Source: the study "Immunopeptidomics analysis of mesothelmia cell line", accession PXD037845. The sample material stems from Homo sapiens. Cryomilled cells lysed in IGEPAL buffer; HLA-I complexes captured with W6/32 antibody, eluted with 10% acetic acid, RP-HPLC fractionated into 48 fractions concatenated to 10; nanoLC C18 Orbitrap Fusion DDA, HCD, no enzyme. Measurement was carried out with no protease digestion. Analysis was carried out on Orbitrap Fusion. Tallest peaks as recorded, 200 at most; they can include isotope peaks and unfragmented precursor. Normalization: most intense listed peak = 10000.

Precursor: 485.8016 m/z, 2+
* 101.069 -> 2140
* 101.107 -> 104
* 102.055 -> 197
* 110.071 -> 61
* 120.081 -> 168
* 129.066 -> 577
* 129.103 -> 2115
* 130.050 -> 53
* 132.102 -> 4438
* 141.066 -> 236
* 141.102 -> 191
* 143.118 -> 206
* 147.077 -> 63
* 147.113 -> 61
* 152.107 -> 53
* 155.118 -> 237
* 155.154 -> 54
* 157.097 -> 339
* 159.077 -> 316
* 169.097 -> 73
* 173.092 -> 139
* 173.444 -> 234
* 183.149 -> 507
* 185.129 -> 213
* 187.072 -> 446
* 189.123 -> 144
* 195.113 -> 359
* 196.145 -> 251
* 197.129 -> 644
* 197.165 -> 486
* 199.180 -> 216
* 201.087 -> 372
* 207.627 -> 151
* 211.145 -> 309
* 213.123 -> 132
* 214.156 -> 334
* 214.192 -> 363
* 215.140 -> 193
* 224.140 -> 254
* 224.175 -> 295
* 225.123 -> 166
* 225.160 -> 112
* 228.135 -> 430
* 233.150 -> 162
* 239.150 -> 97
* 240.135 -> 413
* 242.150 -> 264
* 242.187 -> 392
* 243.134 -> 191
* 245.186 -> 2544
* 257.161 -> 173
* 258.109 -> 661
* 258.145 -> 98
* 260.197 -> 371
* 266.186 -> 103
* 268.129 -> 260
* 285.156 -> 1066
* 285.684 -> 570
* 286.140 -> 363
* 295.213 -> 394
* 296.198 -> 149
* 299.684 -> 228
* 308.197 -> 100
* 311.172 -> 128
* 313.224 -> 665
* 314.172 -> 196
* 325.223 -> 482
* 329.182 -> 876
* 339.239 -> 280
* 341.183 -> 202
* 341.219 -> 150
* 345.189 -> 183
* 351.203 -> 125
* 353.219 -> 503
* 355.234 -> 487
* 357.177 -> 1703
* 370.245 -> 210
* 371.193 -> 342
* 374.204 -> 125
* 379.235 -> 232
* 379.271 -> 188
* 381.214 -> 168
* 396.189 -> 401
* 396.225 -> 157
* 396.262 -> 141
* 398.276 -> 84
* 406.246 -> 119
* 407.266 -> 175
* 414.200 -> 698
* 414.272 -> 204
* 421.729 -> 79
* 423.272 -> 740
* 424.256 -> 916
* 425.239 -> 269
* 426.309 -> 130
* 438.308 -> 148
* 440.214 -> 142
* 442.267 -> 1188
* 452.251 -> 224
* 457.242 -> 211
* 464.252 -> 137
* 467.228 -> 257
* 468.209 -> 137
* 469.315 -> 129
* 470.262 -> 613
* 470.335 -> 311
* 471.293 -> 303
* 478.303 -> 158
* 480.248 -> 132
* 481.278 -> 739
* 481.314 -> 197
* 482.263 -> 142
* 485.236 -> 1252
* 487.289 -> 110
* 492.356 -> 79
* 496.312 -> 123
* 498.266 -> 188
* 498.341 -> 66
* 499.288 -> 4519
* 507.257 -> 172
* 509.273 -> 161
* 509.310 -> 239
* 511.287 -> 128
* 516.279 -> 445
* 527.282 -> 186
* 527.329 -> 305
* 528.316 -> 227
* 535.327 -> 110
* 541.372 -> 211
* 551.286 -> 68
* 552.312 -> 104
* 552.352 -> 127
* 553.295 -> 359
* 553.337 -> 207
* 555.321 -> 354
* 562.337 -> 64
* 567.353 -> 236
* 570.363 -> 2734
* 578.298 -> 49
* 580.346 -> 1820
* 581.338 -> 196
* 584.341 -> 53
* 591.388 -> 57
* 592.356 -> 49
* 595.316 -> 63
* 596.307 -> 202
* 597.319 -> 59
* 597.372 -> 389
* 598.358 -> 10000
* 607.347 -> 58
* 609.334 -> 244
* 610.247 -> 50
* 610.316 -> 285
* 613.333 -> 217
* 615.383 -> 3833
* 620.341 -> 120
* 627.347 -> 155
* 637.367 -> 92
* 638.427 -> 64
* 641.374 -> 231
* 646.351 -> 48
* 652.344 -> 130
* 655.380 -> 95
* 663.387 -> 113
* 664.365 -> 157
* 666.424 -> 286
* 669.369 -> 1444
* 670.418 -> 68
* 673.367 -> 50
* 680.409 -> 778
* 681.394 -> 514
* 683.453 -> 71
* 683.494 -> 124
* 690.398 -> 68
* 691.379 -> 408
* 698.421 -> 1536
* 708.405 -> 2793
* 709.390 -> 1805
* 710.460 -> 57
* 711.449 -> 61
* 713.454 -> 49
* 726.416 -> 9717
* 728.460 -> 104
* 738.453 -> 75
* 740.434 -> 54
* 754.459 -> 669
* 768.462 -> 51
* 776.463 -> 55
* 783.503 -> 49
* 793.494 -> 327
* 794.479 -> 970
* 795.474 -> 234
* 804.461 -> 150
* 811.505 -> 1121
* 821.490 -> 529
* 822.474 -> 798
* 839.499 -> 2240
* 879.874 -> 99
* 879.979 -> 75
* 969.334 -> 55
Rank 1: KLAEGVQLL, strong
Modifications: none; Calculated monoisotopic mass: 969.5859 Da; Precursor error: +2.8 ppm; Bond coverage: 7 of 8; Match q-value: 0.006; Species: Homo sapiens; Measured neutral mass: 969.589 Da
Assigned peaks: y1+ at 132.102, y2+ at 245.186, b2+ at 242.187, b3+ at 313.224, b4+ at 442.267, b5+ at 499.288, b6+ at 598.358, b6++ at 299.684, b7+ at 726.416, b8+ at 839.499, y3-H2O+ at 355.234, b2-H2O+ at 224.175, b2-NH3+ at 225.160, b3-H2O+ at 295.213, b3-NH3+ at 296.198, b4-H2O+ at 424.256, b4-NH3+ at 425.239, b4-NH3++ at 213.123, b5-H2O+ at 481.278, b5-NH3+ at 482.263, b6-H2O+ at 580.346, b7-H2O+ at 708.405, b7-NH3+ at 709.390, b8-H2O+ at 821.490, b8-NH3+ at 822.474, a1+ at 101.107, a2+ at 214.192, a4+ at 414.272, a5+ at 471.293, a6+ at 570.363, a7+ at 698.421, a8+ at 811.505, int GV-CO at 129.103, int GV at 157.097, int EG-CO at 159.077, int AE-CO at 173.092, int LA at 185.129, int EG at 187.072, int AE at 201.087, int QL-CO at 214.156, int VQ at 228.135, int QL at 242.150, int AEG at 258.109, int EGV-H2O at 268.129, int GVQ at 285.156, int EGV at 286.140, int LAE at 314.172, int VQL at 341.219, int AEGV at 357.177, int LAEG at 371.193, int EGVQ at 414.200, imm E at 102.055